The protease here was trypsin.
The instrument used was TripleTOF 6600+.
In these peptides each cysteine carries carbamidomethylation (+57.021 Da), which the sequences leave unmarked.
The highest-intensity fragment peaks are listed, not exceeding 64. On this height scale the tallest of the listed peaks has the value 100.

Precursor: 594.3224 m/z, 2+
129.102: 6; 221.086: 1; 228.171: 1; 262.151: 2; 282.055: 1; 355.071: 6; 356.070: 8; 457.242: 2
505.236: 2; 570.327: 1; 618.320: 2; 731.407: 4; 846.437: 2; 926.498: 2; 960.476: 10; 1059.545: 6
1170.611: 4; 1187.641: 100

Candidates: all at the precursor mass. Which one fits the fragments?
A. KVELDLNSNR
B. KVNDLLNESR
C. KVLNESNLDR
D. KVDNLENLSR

The answer is B, KVNDLLNESR.

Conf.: high, 99%
Labelled peaks: 228.171 b2, 262.151 y2, 457.242 b4, 505.236 y4, 570.327 b5, 618.320 y5, 731.407 y6, 846.437 y7, 926.498 b8, 960.476 y8, 1059.545 y9, 1187.641 parent